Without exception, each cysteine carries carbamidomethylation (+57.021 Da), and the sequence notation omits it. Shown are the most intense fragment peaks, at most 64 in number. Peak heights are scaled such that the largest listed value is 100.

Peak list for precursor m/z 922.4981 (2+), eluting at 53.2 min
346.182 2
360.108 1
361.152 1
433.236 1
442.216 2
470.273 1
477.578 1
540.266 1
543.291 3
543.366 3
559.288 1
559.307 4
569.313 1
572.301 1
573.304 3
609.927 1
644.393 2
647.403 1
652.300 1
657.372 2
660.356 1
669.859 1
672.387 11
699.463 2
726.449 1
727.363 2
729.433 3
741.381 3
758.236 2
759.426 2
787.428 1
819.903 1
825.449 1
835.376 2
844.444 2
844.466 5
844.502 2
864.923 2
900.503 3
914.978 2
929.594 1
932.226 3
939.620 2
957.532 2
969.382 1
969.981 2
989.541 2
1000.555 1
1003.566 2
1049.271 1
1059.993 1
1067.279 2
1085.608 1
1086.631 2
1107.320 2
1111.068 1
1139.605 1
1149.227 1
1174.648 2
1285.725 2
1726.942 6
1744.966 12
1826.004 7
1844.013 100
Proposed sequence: VPFTNLSQIDADLALAR
Confidence: 0.90
Modified residues: none | Cleavages seen: 8 of 16 | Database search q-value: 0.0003 | Stretches of unproven order: P2-N5, A11-D12, L13-R17
Peaks accounted for: 470.27 y9-H2O²⁺, 543.37 y5, 559.29 b5, 672.39 b6, 729.43 y7, 844.44 y8, 957.53 y9, 1000.56 b9, 1085.61 y10, 1285.73 y12, 1726.94 y16-H2O, 1744.97 y16, 1844.01 precursor

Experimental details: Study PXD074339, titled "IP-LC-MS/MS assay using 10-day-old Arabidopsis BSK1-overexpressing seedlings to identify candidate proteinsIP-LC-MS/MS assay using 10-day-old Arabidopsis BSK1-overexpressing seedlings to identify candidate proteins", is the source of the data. Sample origin: Arabidopsis thaliana. Sample details: material: seedlings; time: 10 days; extract: anti-GFP immunoprecipitation. Peptides were generated by digestion with trypsin. Precursors were fragmented using CID; instrument: timsTOF Pro.